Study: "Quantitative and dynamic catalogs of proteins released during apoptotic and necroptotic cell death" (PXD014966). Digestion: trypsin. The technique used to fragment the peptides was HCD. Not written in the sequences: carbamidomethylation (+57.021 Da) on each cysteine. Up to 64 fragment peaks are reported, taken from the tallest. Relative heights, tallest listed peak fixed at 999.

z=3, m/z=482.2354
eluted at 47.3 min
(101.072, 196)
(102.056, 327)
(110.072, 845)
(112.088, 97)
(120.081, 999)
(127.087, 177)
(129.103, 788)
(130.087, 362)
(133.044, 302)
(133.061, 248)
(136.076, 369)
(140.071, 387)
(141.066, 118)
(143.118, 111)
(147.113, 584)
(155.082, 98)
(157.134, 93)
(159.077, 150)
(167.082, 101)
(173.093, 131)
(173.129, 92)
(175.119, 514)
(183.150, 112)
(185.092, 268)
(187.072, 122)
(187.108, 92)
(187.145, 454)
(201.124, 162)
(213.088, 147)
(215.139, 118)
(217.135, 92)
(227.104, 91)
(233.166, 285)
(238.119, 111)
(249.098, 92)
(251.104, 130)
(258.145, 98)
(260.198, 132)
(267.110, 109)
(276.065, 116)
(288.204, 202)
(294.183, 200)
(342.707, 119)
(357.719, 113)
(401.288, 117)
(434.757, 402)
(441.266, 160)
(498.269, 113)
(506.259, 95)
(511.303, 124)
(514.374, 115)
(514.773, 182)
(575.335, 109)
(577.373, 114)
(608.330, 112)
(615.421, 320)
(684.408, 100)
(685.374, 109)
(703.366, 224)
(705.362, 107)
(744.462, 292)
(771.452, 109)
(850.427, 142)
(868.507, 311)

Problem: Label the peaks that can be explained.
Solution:
147.113,y1 +K
294.183,y2 +F
577.373,y5 +GLL
357.719,y6^2 +H
771.452,y7 +G
868.507,y8 +P
434.757,y8^2
514.773,y9^2 +C
129.103,y1-H2O
130.087,y1-NH3
506.259,y9-NH3^2
213.088,b2-H2O
102.056,a1
575.335,internal-PGHGLL
110.072,Imm-H
120.081,Imm-F
133.044,Imm-C(cam)

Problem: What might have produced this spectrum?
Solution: ETADCPGHGLLFK 0.99

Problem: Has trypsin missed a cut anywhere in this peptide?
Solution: None.